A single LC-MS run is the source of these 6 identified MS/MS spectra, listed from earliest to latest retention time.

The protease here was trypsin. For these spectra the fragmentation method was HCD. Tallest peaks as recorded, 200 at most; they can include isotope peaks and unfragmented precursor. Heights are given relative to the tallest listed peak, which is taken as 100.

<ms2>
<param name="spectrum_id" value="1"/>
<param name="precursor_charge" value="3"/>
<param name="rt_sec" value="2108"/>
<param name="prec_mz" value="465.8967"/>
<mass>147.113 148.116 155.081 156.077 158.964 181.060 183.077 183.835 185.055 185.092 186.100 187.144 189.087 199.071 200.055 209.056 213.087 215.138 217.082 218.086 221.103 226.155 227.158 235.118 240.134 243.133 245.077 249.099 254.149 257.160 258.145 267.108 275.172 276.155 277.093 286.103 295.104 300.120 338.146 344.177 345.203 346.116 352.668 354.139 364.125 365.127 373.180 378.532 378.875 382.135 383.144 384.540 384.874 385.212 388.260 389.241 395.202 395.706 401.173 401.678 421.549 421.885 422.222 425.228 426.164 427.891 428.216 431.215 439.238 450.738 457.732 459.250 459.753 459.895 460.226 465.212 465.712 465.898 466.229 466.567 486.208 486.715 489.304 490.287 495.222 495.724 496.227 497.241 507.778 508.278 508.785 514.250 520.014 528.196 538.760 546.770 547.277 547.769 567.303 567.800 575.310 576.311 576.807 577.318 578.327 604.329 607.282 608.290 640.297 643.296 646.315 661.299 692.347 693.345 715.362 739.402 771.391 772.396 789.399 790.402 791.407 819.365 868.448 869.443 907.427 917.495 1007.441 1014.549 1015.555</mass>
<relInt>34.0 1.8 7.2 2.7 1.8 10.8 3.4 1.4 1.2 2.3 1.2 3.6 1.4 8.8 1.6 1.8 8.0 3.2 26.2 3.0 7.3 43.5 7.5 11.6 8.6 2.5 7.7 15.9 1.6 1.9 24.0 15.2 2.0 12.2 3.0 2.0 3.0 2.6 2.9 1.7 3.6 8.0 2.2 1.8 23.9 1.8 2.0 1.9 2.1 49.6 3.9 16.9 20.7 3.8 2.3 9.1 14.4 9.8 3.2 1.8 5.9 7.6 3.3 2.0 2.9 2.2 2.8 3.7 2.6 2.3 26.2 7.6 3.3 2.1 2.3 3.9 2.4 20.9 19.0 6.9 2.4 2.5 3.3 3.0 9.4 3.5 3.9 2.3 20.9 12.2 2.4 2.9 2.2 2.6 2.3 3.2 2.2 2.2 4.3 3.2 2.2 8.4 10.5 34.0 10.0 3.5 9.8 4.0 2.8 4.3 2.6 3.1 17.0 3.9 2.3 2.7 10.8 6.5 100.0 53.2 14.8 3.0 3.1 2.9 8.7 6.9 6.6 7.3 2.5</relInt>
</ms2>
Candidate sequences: {"DEHPKPDSTLEK": 0.99}
Mods: none
Chemical formula: C59H94N16O23
Precursor mass error: +0.4 ppm
Cleavages seen: 10 of 11
Residues whose order the peaks leave open: D1-E2
Explained peaks: {"789.399": "y7", "790.402": "y7 isotope", "382.135": "b3", "226.155": "internal PK", "147.113": "y1", "577.318": "y5", "217.082": "a2", "258.145": "y2-H2O", "364.125": "b3-H2O", "465.898": "p 3+", "507.778": "y9 2+", "384.874": "y10 3+ isotope", "466.229": "p 3+ isotope", "692.347": "y6", "384.540": "y10 3+", "249.099": "internal EH-H2O", "267.108": "internal EH", "791.407": "y7 2nd isotope", "395.202": "y7 2+", "508.278": "y9 2+ isotope", "276.155": "y2", "235.118": "internal HP", "771.391": "y7-H2O", "576.807": "y10 2+ isotope", "395.706": "y7 2+ isotope", "607.282": "b5", "495.222": "b9-H2O 2+", "389.241": "y3", "576.311": "y10 2+", "213.087": "internal PD", "245.077": "b2", "459.250": "y8 2+", "227.158": "internal PK isotope", "1014.549": "y9", "917.495": "y8", "466.567": "p 3+ 2nd isotope", "1007.441": "b9", "772.396": "y7-H2O isotope", "567.303": "y10-H2O 2+", "643.296": "internal PDSTLE", "608.290": "b5 isotope", "496.227": "b9-H2O 2+ 2nd isotope", "693.345": "y6 isotope", "385.212": "y10 3+ 2nd isotope", "431.215": "internal STLE", "187.144": "internal TL-CO", "495.724": "b9-H2O 2+ isotope", "459.753": "y8 2+ isotope", "567.800": "y10-H2O 2+ isotope", "215.138": "internal TL", "819.365": "b7", "490.287": "y4", "218.086": "a2 isotope", "514.250": "internal PDSTL", "428.216": "internal KPDS", "300.120": "internal PDS", "243.133": "internal LE", "1015.555": "y9 isotope", "460.226": "p-NH3 3+", "450.738": "y8-NH3 2+", "185.092": "internal PD-CO", "352.668": "b6 2+", "459.895": "p-H2O 3+", "354.139": "a3", "148.116": "y1 isotope", "365.127": "b3-H2O isotope", "189.087": "internal ST"}

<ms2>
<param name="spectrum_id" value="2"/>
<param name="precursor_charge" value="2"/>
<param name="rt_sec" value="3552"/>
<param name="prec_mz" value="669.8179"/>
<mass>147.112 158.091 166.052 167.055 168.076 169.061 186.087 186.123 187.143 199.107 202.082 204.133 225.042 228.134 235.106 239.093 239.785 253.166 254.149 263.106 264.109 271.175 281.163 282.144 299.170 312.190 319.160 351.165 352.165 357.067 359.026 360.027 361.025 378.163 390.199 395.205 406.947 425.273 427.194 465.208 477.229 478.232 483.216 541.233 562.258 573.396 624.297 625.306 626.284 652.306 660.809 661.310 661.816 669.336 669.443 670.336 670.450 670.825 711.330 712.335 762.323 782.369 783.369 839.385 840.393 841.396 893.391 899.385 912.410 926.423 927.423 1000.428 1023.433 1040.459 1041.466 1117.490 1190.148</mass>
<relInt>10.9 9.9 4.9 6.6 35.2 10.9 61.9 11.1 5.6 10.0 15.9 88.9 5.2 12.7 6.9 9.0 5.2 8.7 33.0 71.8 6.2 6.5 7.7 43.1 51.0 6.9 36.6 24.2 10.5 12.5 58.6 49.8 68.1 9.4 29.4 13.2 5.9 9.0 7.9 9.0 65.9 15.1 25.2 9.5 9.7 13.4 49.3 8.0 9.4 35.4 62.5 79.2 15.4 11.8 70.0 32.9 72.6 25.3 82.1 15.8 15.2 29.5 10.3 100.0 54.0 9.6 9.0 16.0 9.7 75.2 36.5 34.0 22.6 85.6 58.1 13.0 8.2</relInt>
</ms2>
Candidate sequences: {"QGINSGASFSADGK": 0.99}
Mods: none
Chemical formula: C55H87N17O22
Precursor mass error: +0.1 ppm
Cleavages seen: 12 of 13
Source protein: Tol-Pal system protein TolB (tolB, Q6MRB2)
Location: 265-278
Residues whose order the peaks leave open: Q1-G2
Explained peaks: {"839.385": "y9", "204.133": "y2", "1040.459": "y11", "711.330": "y7", "661.310": "p-NH3 2+", "926.423": "y10", "477.229": "y5", "660.809": "p-H2O 2+", "186.087": "b2", "1041.466": "y11 isotope", "840.393": "y9 isotope", "299.170": "b3", "624.297": "y6", "282.144": "b3-NH3", "319.160": "y3", "927.423": "y10 isotope", "168.076": "b2-H2O", "782.369": "y8", "390.199": "y4", "483.216": "b5-NH3", "1023.433": "y11-NH3", "202.082": "internal NS", "712.335": "y7 isotope", "661.816": "p-NH3 2+ isotope", "478.232": "y5 isotope", "395.205": "b4-H2O", "1117.490": "b12-H2O", "228.134": "internal IN", "186.123": "y2-H2O", "169.061": "b2-NH3", "147.112": "y1", "783.369": "y8 isotope", "158.091": "a2", "841.396": "y9 2nd isotope", "281.163": "b3-H2O", "235.106": "internal SF", "271.175": "a3"}

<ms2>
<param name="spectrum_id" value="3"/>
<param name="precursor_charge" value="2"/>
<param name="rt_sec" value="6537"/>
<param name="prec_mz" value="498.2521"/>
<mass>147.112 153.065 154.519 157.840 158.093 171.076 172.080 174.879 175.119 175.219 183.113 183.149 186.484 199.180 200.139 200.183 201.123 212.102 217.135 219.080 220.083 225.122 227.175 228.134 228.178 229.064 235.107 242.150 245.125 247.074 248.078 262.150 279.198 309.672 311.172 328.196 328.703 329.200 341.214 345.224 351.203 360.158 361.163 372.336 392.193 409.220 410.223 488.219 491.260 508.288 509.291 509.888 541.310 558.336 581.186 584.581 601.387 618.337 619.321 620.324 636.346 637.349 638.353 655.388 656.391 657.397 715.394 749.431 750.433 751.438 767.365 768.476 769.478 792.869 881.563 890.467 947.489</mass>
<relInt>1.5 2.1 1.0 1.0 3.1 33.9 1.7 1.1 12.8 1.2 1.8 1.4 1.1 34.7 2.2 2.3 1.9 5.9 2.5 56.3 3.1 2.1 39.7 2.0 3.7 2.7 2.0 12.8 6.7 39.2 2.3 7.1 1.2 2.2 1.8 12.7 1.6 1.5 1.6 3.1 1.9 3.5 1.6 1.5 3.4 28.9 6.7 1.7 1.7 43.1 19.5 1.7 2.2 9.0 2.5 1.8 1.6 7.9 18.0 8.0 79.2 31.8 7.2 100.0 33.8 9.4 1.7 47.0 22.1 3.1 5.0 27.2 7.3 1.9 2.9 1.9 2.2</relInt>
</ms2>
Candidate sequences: {"DMIQVFSR": 0.99}
Mods: none
Chemical formula: C43H70N12O13S
Precursor mass error: -1.0 ppm
Cleavages seen: 6 of 7
Source protein: Right handed beta helix domain-containing protein (Bd1141, Q6MNU3)
Location: 108-115
Residues whose order the peaks leave open: D1-M2
Explained peaks: {"636.346": "y5", "219.080": "a2", "749.431": "y6", "508.288": "y4", "247.074": "b2", "637.349": "y5 isotope", "409.220": "y3", "750.433": "y6 isotope", "509.291": "y4 isotope", "619.321": "y5-NH3", "175.119": "y1", "242.150": "internal IQ", "620.324": "y5-NH3 isotope", "618.337": "y5-H2O", "638.353": "y5 2nd isotope", "262.150": "y2", "410.223": "y3 isotope", "245.125": "y2-NH3", "360.158": "b3", "392.193": "y3-NH3", "751.438": "y6 2nd isotope", "158.093": "y1-NH3", "220.083": "a2 isotope", "229.064": "b2-H2O", "248.078": "b2 isotope", "309.672": "y5-H2O 2+", "200.139": "internal QV-CO", "228.134": "internal QV", "235.107": "internal FS", "488.219": "b4", "491.260": "y4-NH3", "361.163": "b3 isotope"}
Looks chimeric with: ILIPNVGLR (2+, m/z 497.82): b2 227.175, y3 345.224, y5 558.336, y6 655.388, y7 768.476, y8 881.563

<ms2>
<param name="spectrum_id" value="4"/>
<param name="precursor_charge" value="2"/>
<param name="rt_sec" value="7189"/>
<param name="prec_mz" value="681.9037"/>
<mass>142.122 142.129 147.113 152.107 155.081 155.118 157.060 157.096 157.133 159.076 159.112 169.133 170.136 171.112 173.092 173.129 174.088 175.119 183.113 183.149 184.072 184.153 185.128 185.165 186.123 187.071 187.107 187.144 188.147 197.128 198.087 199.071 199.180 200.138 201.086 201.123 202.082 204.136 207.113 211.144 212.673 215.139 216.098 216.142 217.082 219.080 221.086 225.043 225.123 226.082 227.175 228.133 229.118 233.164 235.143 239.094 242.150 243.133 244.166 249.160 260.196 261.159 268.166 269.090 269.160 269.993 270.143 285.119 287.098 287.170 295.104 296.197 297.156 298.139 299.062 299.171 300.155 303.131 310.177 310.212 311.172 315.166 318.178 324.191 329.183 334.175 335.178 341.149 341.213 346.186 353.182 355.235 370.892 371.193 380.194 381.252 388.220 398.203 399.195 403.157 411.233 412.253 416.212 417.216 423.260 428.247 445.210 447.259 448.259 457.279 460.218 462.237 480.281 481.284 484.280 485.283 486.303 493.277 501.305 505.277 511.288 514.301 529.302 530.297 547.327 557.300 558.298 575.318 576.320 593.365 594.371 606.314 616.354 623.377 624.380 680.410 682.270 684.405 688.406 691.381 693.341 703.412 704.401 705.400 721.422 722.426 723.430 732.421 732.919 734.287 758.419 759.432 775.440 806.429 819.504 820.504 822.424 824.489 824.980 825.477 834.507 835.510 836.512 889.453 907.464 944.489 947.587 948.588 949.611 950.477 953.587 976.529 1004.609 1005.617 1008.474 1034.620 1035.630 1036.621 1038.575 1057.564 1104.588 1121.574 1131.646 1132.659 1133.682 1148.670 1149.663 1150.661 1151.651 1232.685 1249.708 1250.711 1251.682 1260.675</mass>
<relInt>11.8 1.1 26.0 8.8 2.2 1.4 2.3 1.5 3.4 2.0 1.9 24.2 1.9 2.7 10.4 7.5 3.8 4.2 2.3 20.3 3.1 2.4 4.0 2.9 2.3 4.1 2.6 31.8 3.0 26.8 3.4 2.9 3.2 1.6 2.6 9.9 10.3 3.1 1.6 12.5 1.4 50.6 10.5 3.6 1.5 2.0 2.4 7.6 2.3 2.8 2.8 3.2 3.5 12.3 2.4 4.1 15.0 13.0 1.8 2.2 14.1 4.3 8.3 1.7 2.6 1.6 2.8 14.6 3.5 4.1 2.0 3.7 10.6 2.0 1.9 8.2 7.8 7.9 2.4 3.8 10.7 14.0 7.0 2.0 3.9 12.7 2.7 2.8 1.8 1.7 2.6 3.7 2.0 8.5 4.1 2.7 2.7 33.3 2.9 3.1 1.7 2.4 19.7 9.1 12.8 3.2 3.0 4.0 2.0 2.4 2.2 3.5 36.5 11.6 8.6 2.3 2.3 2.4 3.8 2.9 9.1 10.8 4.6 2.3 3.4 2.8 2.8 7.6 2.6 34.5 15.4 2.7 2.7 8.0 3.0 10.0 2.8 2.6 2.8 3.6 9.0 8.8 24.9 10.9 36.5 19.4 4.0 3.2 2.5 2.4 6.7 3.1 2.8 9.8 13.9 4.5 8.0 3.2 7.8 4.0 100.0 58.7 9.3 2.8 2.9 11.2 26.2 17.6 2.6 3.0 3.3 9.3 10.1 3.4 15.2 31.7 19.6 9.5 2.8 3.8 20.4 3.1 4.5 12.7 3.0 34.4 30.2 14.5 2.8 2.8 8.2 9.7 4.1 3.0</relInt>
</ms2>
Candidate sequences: {"LTNSIIQLGYLK": 0.99}
Mods: none
Chemical formula: C63H107N15O18
Precursor mass error: +0.7 ppm
Cleavages seen: 11 of 11
Source protein: Type IV-A pilus assembly ATPase PilB (B9G79_11295, A0A1Z3N9H4)
Location: 35-46
Residues whose order the peaks leave open: none
Explained peaks: {"834.507": "y7", "835.510": "y7 isotope", "215.139": "b2", "480.281": "y4", "721.422": "y6", "593.365": "y5", "1148.670": "y10", "398.203": "b4-H2O", "187.144": "a2", "1034.620": "y9", "1149.663": "y10 isotope", "197.128": "b2-H2O", "947.587": "y8", "147.113": "y1", "704.401": "y6-NH3", "416.212": "b4", "1035.630": "y9 isotope", "722.426": "y6 isotope", "948.588": "y8 isotope", "594.371": "y5 isotope", "242.150": "internal IQ", "285.119": "internal TNS-H2O", "1150.661": "y10 2nd isotope", "260.196": "y2", "315.166": "internal NSI", "423.260": "y3", "334.175": "internal LGY", "481.284": "y4 isotope", "705.400": "y6-NH3 isotope", "311.172": "b3-H2O", "297.156": "internal NSI-H2O", "216.098": "internal TN", "202.082": "internal NS", "201.123": "internal SI", "1250.711": "y11 isotope", "836.512": "y7 2nd isotope", "511.288": "b5-H2O", "417.216": "b4 isotope", "299.171": "internal QLG", "1249.708": "y11", "303.131": "internal TNS", "173.129": "internal SI-CO", "529.302": "b5", "1131.646": "y10-NH3", "447.259": "internal LGYL", "723.430": "y6 2nd isotope", "329.183": "b3", "501.305": "a5", "174.088": "internal NS-CO", "355.235": "internal IIQ", "216.142": "b2 isotope", "462.237": "internal QLGY", "198.087": "internal TN-H2O", "199.180": "internal II-CO", "428.247": "internal NSII", "184.072": "internal NS-H2O", "188.147": "a2 isotope", "1232.685": "y11-NH3", "227.175": "internal II", "616.354": "y11-H2O 2+", "335.178": "internal LGY isotope", "388.220": "a4", "171.112": "internal LG", "412.253": "internal IQLG", "183.113": "internal SI-H2O", "448.259": "internal LGYL isotope"}

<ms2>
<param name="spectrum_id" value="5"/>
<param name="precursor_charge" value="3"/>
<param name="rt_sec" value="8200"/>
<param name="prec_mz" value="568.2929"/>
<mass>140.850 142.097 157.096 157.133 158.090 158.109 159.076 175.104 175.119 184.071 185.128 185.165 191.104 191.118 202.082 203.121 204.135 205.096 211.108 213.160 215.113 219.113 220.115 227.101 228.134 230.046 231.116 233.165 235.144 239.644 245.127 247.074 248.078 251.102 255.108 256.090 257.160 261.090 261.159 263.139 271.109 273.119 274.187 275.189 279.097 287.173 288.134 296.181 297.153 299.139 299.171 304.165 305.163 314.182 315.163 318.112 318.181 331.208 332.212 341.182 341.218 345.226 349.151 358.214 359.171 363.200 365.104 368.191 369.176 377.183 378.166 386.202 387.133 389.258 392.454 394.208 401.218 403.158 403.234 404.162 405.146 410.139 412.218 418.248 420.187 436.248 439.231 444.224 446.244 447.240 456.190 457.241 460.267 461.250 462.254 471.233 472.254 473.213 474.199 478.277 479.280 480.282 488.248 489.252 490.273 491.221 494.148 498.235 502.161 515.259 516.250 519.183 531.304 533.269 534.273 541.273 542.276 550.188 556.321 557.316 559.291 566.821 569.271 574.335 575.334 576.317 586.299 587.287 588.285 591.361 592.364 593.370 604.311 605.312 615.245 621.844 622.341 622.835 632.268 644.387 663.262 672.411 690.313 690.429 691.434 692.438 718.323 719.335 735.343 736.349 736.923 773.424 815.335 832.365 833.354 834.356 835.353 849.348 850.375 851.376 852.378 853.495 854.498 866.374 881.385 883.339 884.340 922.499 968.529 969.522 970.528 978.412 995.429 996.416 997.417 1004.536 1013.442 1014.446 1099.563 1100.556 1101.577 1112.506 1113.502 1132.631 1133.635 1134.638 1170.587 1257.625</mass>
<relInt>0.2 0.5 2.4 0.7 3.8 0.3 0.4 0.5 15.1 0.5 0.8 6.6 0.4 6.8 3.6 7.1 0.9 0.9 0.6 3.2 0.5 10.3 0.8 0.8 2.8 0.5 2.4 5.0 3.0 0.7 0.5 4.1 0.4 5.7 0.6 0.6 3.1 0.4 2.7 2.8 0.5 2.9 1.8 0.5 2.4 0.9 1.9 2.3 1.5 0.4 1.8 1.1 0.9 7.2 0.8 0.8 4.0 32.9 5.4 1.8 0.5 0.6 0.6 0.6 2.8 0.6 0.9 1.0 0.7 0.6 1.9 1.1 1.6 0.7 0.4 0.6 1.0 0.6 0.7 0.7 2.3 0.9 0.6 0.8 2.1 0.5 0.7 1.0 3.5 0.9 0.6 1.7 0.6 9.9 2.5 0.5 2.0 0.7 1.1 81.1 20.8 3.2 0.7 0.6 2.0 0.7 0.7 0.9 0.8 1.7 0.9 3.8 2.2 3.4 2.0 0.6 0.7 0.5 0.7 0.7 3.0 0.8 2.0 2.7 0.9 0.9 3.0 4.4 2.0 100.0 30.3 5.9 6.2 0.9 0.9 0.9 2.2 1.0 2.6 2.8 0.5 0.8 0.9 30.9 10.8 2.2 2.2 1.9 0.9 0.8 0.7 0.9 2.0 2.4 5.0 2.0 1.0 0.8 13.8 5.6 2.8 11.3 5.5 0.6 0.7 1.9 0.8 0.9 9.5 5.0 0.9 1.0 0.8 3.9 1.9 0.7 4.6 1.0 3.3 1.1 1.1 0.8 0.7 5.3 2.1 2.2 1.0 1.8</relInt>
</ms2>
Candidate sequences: {"FALNSAMDYVIFGVR": 0.99}
Mods: none
Chemical formula: C79H119N19O21S
Precursor mass error: +1.2 ppm
Cleavages seen: 12 of 14
Residues whose order the peaks leave open: F1-A2, L3-N4
Explained peaks: {"591.361": "y5", "478.277": "y4", "331.208": "y3", "690.429": "y6", "592.364": "y5 isotope", "479.280": "y4 isotope", "175.119": "y1", "850.375": "b8", "853.495": "y7", "691.434": "y6 isotope", "219.113": "b2", "461.250": "y4-NH3", "968.529": "y8", "314.182": "b3-H2O", "191.118": "a2", "185.165": "internal VI-CO", "604.311": "b6", "593.370": "y5 2nd isotope", "251.102": "internal DY-CO", "851.376": "b8 isotope", "854.498": "y7 isotope", "332.212": "y3 isotope", "833.354": "b8-NH3", "233.165": "internal IF-CO", "1013.442": "b9", "587.287": "b6-NH3", "247.074": "internal MD", "318.181": "internal IFG", "996.416": "b9-NH3", "158.090": "y1-NH3", "202.082": "internal NS", "446.244": "b4", "533.269": "b5", "1099.563": "y9", "213.160": "internal VI", "480.282": "y4 2nd isotope", "257.160": "y2-NH3", "235.144": "internal YV-CO", "586.299": "b6-H2O", "273.119": "internal NSA", "228.134": "internal LN", "263.139": "internal YV", "852.378": "b8 2nd isotope", "574.335": "y5-NH3", "261.159": "internal IF", "462.254": "y4-NH3 isotope", "279.097": "internal DY", "832.365": "b8-H2O", "157.096": "internal GV", "296.181": "y5 2+", "405.146": "internal SAMD", "718.323": "b7-NH3", "692.438": "y6 2nd isotope", "534.273": "b5 isotope", "834.356": "b8-NH3 isotope", "378.166": "internal DYV", "997.417": "b9-NH3 isotope", "274.187": "y2", "299.171": "internal ALN", "1257.625": "y11", "515.259": "b5-H2O", "386.202": "internal ALNS", "304.165": "internal FGV", "835.353": "b8-NH3 2nd isotope", "1014.446": "b9 isotope", "1170.587": "y10", "205.096": "internal FG", "516.250": "b5-NH3", "575.334": "y5-NH3 isotope", "605.312": "b6 isotope", "410.139": "internal MDY", "735.343": "b7", "576.317": "a6", "185.128": "internal AL", "418.248": "a4", "736.349": "b7 isotope", "318.112": "internal AMD", "220.115": "b2 isotope", "995.429": "b9-H2O", "1112.506": "b10", "404.162": "internal NSAM", "1113.502": "b10 isotope", "239.644": "y4 2+", "157.133": "internal AL-CO", "255.108": "internal NSA-H2O", "541.273": "y9-H2O 2+", "460.267": "y4-H2O", "275.189": "y2 isotope", "184.071": "internal NS-H2O", "159.076": "internal SA", "248.078": "internal MD isotope"}

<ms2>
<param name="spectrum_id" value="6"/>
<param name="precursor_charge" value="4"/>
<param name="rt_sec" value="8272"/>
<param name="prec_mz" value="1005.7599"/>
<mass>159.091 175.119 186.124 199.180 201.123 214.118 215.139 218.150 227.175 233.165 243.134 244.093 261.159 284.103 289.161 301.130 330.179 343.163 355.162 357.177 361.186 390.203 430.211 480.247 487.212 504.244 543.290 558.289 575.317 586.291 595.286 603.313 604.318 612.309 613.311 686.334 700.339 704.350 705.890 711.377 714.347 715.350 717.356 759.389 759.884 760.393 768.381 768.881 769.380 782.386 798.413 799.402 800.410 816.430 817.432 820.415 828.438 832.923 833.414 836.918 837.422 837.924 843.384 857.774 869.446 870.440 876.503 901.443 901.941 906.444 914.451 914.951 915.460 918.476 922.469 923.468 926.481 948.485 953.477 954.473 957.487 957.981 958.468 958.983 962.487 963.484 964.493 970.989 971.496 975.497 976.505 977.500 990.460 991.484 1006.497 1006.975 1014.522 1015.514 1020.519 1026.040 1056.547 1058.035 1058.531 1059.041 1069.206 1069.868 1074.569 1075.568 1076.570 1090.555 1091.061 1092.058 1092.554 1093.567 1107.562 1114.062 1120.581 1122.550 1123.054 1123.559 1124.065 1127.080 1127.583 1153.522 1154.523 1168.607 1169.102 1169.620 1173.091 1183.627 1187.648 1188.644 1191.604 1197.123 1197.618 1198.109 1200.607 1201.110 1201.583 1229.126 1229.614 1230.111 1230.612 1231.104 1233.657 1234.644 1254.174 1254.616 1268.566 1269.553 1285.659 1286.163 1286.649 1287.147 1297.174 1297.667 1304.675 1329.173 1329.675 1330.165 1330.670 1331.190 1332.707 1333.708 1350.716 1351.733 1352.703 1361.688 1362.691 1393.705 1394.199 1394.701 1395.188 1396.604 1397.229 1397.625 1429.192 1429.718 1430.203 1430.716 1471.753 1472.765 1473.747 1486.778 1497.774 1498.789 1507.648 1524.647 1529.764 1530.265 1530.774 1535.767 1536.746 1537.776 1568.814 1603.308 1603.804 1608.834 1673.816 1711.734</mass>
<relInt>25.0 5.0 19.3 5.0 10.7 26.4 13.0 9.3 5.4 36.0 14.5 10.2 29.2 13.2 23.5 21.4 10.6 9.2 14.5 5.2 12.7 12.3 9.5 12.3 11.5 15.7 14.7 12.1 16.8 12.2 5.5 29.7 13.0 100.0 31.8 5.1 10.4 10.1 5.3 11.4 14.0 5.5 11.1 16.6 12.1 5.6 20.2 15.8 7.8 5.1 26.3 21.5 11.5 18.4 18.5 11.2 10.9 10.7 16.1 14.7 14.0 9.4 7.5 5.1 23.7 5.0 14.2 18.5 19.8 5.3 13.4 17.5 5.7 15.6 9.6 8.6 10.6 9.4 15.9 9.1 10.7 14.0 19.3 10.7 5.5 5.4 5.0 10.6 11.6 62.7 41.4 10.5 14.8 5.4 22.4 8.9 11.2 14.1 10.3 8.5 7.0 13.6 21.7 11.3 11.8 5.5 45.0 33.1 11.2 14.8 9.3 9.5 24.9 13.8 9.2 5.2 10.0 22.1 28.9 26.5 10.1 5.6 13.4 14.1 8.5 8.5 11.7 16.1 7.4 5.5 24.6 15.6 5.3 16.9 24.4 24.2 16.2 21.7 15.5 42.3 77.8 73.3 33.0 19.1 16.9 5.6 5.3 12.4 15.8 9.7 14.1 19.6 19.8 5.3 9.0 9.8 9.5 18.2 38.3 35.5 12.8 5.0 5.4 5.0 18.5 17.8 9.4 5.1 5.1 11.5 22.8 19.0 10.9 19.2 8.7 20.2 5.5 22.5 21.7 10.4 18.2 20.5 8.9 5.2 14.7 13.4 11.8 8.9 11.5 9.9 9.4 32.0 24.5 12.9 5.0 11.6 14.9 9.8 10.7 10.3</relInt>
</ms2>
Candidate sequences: {"FLENVNVFSLAESLGGVESLIEHPAIM(+15.99)THASVPPENR": 0.99}
Mods: oxidation on M27
Chemical formula: C178H279N47O57S
Precursor mass error: +0.2 ppm
Cleavages seen: 27 of 36
Residues whose order the peaks leave open: F1-L2, F8-L10, G16-V17, A25-M27, T28-H29, P33-E35
Explained peaks: {"612.309": "y5", "1229.126": "y23 2+", "1329.675": "y25 2+ isotope", "233.165": "a2", "1330.165": "y25 2+ 2nd isotope", "1535.767": "y14", "613.311": "y5 isotope", "603.313": "b5", "261.159": "b2", "1123.054": "y20 2+ isotope", "1123.559": "y20 2+ 2nd isotope", "214.118": "internal GGV", "798.413": "y7", "1197.618": "y23-CH4SO 2+ isotope", "869.446": "y8", "289.161": "y2", "1394.199": "y26 2+ isotope", "1122.550": "y20 2+", "1201.110": "y22 2+ isotope", "1058.531": "y19 2+ isotope", "799.402": "b7-NH3", "768.381": "y14 2+", "901.941": "y16 2+ isotope", "1286.163": "y24 2+ isotope", "1394.701": "y26 2+ 2nd isotope", "901.443": "y16 2+", "817.432": "b7 isotope", "816.430": "b7", "1329.173": "y25 2+", "1197.123": "y23-CH4SO 2+", "575.317": "a5", "759.389": "y14-H2O 2+", "1200.607": "y22 2+", "768.881": "y14 2+ isotope", "504.244": "b4", "1603.804": "b30-NH3 2+ isotope", "1090.555": "y20-CH4SO 2+", "836.918": "y15 2+", "1285.659": "y24 2+", "957.981": "y17 2+", "837.422": "y15 2+ isotope", "1058.035": "y19 2+", "604.318": "b5 isotope", "1330.670": "y25 2+ 3rd isotope", "361.186": "internal NVF", "390.203": "b3", "480.247": "y13 3+", "586.291": "b5-NH3", "759.884": "y14-H2O 2+ isotope", "558.289": "y15 3+", "1169.102": "y22-CH4SO 2+ isotope", "1603.308": "b30-NH3 2+", "800.410": "b7-NH3 isotope", "487.212": "b4-NH3", "1393.705": "y26 2+", "711.377": "y6", "1059.041": "y19 2+ 2nd isotope", "1014.522": "y18 2+", "717.356": "b6", "700.339": "b6-NH3", "1124.065": "y20 2+ 3rd isotope", "1608.834": "y15-CH4SO", "1297.667": "y25-CH4SO 2+ isotope", "837.924": "y15 2+ 2nd isotope", "1091.061": "y20-CH4SO 2+ isotope", "1107.562": "y10", "343.163": "internal ENV", "1297.174": "y25-CH4SO 2+", "1168.607": "y22-CH4SO 2+", "1026.040": "y19-CH4SO 2+", "769.380": "y14 2+ 2nd isotope", "760.393": "y14-H2O 2+ 2nd isotope", "1234.644": "b11", "1429.192": "y27 2+", "595.286": "y5-NH3", "1191.604": "y22-H2O 2+", "357.177": "internal LEN", "1114.062": "y20-NH3 2+", "1361.688": "y26-CH4SO 2+", "175.119": "y1"}